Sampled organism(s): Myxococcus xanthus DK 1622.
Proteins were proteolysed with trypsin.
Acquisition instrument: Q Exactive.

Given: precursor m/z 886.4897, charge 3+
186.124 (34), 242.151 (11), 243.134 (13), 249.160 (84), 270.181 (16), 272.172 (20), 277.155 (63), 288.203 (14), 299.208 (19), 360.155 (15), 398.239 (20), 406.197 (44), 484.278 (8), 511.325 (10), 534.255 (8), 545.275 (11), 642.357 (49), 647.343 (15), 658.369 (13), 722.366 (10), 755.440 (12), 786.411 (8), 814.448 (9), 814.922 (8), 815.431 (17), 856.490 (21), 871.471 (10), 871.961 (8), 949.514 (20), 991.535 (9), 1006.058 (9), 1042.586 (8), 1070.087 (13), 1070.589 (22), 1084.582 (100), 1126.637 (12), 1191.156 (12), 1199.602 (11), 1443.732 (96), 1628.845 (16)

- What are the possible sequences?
  YLELGALGVIGKPFDPMTLPQEIR
ID confidence: 90%
Other candidates: -

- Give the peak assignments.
  186.124 int(GK)
242.151 int(LGA)
243.134 int(LE)
249.160 a2
270.181 int(LGV)
277.155 b2
288.203 y2
299.208 int(IGK)
360.155 int(PFD)
406.197 b3
642.357 y5
647.343 b6
722.366 y12(2+)
755.440 y6
786.411 y13(2+)
814.922 y14(2+)
856.490 y7
871.471 y15(2+)
949.514 y17(2+)
1006.058 y18(2+)
1070.087 y20(2+)
1070.589 y20(2+) 13C
1084.582 y9
1126.637 y21(2+)
1191.156 y22(2+)
1199.602 y10
1443.732 y12
1628.845 y14

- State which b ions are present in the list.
  b2, b3 and b6.

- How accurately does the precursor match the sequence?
  Calc. m/z 886.4839, error +6.6 ppm.